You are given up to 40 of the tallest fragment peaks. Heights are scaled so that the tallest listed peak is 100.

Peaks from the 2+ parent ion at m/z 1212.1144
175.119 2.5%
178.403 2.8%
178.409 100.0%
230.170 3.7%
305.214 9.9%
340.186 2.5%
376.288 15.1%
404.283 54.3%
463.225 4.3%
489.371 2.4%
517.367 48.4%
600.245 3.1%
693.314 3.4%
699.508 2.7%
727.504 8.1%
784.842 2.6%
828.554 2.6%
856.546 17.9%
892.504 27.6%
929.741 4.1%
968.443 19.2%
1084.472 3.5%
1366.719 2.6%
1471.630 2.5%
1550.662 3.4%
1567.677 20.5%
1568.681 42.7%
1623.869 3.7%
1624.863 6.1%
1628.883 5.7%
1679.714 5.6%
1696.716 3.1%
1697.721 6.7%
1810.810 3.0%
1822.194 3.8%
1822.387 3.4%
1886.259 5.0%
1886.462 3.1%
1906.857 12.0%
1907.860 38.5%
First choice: (+304.21)-VLPLEPGGC(+57.02)IDFQTENSSR
Reliability: 0.90
Modifications: a TMTpro tag on the N-terminus and carbamidomethylation on C9 | Precursor error: +0.8 ppm | Bonds covered: 8 of 18 | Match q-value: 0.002 | Protein match: E3 ubiquitin-protein ligase RFWD3 (RFWD3, Q6PCD5) | Position in protein: 630-648 | Species: Homo sapiens | Order not shown by the fragments: P3-L4, P6-D11, F12-Q13, T14-E15, N16-S18
Fragment matches: 175.119 y1 | 463.225 y4 | 693.314 y6 | 968.443 y8 | 1567.677 y14 | 1696.716 y15 | 1906.857 y17 | 404.283 b1 | 517.367 b2 | 727.504 b4 | 856.546 b5 | 1550.662 y14-NH3 | 376.288 a1 | 489.371 a2 | 699.508 a4 | 828.554 a5 | 340.186 int(PLE) | 600.245 int(PGGC(+57.02)ID) | 305.214 tag ion

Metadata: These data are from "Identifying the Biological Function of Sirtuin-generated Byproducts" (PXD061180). In terms of species, the sample is from Homo sapiens. The sample: strain: HCT116; material: cell lysate; extract: soluble fraction after 48-58 °C heat gradient; multiplexed treatments: water control, O-acetyl-ADP-ribose, ADP-ribose, nicotinamide, NAD, AMP (1 mM each). Digested with trypsin. Acquired on Orbitrap Fusion Lumos with HCD.